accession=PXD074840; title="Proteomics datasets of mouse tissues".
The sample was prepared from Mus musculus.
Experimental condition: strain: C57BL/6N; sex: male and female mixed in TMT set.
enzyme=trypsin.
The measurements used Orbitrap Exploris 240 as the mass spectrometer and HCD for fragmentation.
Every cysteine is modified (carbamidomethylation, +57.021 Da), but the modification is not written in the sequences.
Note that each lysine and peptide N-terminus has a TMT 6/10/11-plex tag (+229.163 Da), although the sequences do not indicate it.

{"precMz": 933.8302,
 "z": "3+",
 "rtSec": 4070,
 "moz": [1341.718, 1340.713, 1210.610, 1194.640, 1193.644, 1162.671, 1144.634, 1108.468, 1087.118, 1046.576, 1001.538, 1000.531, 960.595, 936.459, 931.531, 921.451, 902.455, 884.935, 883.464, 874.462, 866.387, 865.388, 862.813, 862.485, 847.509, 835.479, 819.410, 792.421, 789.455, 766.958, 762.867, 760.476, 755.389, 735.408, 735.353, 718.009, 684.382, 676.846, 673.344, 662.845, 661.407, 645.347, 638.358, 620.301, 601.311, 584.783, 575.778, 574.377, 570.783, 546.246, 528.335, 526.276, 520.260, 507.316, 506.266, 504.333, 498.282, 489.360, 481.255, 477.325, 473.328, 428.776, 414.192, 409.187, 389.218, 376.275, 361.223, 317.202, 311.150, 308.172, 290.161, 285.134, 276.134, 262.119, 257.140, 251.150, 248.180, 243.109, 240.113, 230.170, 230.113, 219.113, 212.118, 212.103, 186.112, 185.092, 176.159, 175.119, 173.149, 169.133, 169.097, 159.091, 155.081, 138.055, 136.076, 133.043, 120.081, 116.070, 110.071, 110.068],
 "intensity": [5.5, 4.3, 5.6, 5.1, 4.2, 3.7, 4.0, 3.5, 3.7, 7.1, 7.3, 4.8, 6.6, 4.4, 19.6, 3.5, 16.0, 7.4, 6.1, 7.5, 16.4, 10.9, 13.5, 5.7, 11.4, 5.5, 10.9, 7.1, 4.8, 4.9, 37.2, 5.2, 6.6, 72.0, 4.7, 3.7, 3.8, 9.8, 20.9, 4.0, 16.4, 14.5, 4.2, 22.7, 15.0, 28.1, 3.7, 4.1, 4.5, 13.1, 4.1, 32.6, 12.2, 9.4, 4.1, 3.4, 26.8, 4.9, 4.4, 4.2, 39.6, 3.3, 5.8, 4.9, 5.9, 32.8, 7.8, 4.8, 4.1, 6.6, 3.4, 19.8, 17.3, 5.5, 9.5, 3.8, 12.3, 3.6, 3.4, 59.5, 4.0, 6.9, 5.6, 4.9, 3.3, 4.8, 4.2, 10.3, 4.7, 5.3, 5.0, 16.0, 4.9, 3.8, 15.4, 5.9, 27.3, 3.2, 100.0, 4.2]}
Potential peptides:
- EGANPGFHEAIGDIMALSVSTPK	very high
Modifications: only the fixed ones
Matched intensity: 45%
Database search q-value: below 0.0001
From protein: Angiotensin-converting enzyme (Ace, P09470)
Location: 1013-1035
Organism: Mus musculus
Residues whose order the peaks leave open: E1-N4, P5-G6, G12-D13
Assigned peaks: 376.275 = y1 | 473.328 = y2 | 574.377 = y3 | 661.407 = y4 | 760.476 = y5 | 847.509 = y6 | 960.595 = y7 | 1162.671 = y9 | 601.311 = b4 | 755.389 = b6 | 902.455 = b7 | 520.260 = b8++ | 584.783 = b9++ | 620.301 = b10++ | 676.846 = b11++ | 762.867 = b13++ | 819.410 = b14++ | 884.935 = b15++ | 507.316 = y8-H2O++ | 575.778 = b9-H2O++ | 874.462 = a7 | 243.109 = internal-GAN | 110.071 = Imm-H | 120.081 = Imm-F | 230.170 = intact tag